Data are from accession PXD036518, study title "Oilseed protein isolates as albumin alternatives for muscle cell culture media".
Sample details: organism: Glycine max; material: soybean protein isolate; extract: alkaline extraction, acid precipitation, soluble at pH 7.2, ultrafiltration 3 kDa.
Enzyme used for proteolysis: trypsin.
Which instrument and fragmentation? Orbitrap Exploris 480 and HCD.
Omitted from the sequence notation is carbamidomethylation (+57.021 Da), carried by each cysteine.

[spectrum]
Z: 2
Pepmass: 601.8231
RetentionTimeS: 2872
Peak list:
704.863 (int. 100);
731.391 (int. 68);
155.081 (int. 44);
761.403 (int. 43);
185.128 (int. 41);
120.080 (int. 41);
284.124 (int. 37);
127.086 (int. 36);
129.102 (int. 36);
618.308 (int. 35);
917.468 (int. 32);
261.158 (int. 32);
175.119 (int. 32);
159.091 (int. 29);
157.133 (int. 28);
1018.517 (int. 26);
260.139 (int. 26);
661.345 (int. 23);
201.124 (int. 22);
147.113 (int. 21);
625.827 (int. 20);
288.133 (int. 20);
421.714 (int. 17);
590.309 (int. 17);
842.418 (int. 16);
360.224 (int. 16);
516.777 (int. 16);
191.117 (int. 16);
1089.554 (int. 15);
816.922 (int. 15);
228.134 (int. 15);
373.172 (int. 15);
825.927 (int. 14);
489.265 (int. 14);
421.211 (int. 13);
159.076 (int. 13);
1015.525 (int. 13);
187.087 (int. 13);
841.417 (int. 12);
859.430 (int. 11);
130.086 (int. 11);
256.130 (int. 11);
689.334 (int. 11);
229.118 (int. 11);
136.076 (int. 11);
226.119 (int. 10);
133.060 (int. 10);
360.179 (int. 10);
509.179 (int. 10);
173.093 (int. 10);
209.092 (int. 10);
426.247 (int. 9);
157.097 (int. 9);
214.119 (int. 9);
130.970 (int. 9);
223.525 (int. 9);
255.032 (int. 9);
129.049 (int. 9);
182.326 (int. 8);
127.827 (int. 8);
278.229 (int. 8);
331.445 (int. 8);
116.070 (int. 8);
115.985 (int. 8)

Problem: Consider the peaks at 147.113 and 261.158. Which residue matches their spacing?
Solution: Delta = 114.045; match: asparagine (N) (residue mass 114.043).

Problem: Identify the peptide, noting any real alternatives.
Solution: LATWIEEVNK
Est. probability: 99%

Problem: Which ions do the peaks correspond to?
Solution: y6 731.391, b2 185.128, y1-H2O 129.102, y5 618.308, y7 917.468, y2 261.158, immonium W 159.091, a2 157.133, y8 1018.517, y1 147.113, y3 360.224, y9 1089.554, y4 489.265, y1-NH3 130.086